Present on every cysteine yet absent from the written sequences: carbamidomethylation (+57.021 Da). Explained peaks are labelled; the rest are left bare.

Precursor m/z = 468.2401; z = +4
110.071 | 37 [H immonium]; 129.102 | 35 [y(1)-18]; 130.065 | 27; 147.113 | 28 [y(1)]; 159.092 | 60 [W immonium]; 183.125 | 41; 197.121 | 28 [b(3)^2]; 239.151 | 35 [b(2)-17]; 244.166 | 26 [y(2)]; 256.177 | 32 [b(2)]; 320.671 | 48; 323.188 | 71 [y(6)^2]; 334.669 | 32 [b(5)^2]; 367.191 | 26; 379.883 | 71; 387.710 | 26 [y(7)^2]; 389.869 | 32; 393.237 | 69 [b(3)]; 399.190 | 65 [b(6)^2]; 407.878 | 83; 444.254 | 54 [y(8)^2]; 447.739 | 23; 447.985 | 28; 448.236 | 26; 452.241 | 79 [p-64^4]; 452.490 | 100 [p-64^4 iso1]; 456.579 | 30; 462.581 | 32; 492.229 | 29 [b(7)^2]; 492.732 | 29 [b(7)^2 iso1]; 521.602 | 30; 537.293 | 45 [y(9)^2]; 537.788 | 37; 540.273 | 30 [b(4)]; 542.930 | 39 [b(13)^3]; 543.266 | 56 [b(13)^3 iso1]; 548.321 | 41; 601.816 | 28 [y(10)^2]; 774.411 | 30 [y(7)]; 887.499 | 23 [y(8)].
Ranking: {"VRHM(+15.99)QEWLETRGSPK": 0.99}
Modified residues: oxidation on M4
Formula: C80H128N26O24S
Calculated mass: 1868.9316 Da
Matched intensity: 65%
Backbone bonds with an ion: 10 of 14
Organism: Homo sapiens
Order not shown by the fragments: V1-R2, T10-S13

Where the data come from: This sample is of Homo sapiens origin. Proteins were proteolysed with trypsin. Fragmentation type: HCD.